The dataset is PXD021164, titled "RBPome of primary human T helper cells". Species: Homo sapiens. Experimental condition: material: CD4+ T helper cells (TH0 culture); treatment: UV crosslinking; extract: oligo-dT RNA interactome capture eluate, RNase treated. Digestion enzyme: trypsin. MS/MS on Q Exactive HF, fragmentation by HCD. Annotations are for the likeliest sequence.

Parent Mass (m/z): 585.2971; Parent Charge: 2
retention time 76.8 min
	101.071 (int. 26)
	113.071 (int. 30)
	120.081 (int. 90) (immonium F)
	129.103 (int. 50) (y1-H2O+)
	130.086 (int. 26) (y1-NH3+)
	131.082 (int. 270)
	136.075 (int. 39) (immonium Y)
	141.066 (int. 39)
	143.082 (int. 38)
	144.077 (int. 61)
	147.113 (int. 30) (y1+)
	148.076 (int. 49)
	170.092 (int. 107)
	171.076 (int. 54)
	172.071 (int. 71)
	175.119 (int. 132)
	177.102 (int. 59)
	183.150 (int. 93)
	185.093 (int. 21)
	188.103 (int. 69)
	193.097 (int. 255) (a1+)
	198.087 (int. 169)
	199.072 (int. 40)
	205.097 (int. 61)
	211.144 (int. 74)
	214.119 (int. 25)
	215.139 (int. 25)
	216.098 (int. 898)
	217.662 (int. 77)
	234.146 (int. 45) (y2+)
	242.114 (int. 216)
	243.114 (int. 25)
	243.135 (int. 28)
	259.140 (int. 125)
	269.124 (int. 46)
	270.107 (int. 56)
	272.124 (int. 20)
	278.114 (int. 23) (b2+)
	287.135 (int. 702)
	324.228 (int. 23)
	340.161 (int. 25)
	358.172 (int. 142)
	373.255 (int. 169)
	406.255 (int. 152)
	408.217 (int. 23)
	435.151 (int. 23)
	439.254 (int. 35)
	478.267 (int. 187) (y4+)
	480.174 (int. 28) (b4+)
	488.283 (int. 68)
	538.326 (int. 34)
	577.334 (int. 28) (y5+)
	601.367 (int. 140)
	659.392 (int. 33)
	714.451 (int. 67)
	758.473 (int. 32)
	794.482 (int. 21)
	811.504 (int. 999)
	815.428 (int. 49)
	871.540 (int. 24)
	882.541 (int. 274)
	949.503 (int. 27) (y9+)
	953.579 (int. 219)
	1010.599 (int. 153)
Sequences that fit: {"(cam)-YGSDIVPFSK": "40%"}
Observed mass: 1168.580 Da